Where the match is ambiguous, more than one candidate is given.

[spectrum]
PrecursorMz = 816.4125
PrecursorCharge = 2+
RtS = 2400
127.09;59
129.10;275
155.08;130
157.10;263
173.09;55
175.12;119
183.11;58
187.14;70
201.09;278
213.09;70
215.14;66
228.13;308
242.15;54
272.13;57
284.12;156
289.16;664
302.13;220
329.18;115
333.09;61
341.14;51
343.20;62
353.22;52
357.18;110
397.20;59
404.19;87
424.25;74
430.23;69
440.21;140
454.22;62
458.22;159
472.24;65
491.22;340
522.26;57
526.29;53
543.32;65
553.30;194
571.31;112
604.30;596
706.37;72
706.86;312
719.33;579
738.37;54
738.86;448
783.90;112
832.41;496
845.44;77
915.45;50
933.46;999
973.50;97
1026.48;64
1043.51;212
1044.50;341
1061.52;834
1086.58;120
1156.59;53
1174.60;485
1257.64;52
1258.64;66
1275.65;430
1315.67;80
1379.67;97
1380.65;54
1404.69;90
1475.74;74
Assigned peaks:
175.12 → y1+
289.16 → y2+
404.19 → y3+
491.22 → y4+
604.30 → y5+
719.33 → y6+
832.41 → y7+
933.46 → y8+
1061.52 → y9+
1174.60 → y10+
1275.65 → y11+
1404.69 → y12+
1475.74 → y13+
738.37 → y13++
157.10 → b2+
228.13 → b3+
357.18 → b4+
458.22 → b5+
571.31 → b6+
272.13 → y2-NH3+
915.45 → y8-H2O+
1043.51 → y9-H2O+
1044.50 → y9-NH3+
522.26 → y9-H2O++
1156.59 → y10-H2O+
1257.64 → y11-H2O+
440.21 → b5-H2O+
553.30 → b6-H2O+
129.10 → a2+
329.18 → a4+
430.23 → a5+
543.32 → a6+
173.09 → internal AE-CO
187.14 → internal TL-CO
201.09 → internal AE
215.14 → internal TL
242.15 → internal LQ
284.12 → internal AET-H2O
302.13 → internal AET
343.20 → internal TLQ
472.24 → internal ETLQ
1258.64 → y11-H2O+ isotope
First choice: GVAETLQTLDLSDNR
Probability: 99%
Mods: none
Chemical formula: C67H114N20O27
Precursor error: -3.5 ppm
Share of listed intensity explained: 81%
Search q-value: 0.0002
Neutral mass: 1630.810 Da

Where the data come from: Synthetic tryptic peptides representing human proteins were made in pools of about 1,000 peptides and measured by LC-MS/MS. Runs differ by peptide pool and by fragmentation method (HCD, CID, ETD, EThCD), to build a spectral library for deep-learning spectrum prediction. Sample details: run type: standard; material: synthetic tryptic peptide pool. These are HCD spectra acquired on Orbitrap Fusion ETD. Origin: chemical peptide synthesis.